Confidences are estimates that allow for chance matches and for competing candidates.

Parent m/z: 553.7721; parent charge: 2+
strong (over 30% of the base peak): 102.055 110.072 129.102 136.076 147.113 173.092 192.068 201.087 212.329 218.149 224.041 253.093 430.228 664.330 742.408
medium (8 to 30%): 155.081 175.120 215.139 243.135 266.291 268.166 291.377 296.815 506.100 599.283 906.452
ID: EALEAYPDAK
Confidence in the match: very high, 99%
Could also be: none close
Chemical formula: C49H75N11O18; Precursor error: +0.4 ppm; Bonds covered: 5 of 9; Organism: Bacillus subtilis; Order taken from the database: E1-A2, L3-E4, A5-Y6, P7-D8
Peak identities: y1 = 147.113, y2 = 218.149, y4 = 430.228, y6 = 664.330, y8 = 906.452, b2 = 201.087, y1-H2O = 129.102, a1 = 102.055, a2 = 173.092, Y immonium = 136.076

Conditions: Biological source: Bacillus subtilis subsp. subtilis str. 168. The digestion used trypsin. The spectra were recorded on Q Exactive.